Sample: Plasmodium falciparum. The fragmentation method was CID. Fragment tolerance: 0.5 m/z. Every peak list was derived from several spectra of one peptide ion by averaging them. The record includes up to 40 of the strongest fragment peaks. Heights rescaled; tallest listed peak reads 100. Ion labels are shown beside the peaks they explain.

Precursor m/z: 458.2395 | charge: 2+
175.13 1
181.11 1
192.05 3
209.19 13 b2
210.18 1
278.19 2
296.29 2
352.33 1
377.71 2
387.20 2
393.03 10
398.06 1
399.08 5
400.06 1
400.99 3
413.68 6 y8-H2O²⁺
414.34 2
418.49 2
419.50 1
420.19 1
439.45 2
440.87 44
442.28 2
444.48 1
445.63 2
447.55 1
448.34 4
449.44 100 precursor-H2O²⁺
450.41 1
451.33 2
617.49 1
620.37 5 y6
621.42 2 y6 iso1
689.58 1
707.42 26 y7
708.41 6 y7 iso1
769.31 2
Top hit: AHSSMVGVK, 95%
Mods: none; Calculated mass: 914.4644 Da; Matched intensity: 60%; Protein: Phosphoglycerate kinase (PGK, P27362); Protein positions: 171-179; Taxon: Plasmodium falciparum